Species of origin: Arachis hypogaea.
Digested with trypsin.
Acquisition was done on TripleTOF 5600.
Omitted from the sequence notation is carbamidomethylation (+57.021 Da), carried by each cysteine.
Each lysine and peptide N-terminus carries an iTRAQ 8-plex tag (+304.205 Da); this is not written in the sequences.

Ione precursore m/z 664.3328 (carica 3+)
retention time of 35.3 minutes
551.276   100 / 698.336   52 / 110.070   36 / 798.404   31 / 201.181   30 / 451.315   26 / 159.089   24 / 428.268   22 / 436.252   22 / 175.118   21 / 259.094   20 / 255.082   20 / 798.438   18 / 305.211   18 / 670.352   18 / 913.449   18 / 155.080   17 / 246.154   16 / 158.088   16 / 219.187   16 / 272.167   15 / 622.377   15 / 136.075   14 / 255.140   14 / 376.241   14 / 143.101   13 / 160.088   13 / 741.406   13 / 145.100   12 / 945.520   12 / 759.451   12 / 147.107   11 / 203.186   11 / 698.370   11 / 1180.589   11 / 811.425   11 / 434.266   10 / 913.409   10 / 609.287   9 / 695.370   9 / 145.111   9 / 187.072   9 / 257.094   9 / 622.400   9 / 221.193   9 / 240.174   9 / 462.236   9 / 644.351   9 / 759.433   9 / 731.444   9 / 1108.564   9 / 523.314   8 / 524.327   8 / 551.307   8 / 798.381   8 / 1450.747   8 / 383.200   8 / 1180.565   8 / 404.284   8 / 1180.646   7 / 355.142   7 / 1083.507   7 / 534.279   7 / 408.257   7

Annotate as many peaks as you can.
y1 175.118
y2 272.167
y4 428.268
y8 798.404
y9 913.449
y12 1180.589
b1 436.252
b2 551.276
b3 698.336
b4 811.425
y1-NH3 158.088
y2-NH3 255.140
a1 408.257
a3 670.352
whole tag 305.211

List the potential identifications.
MDFIPGIDGPSEGVPR (90%)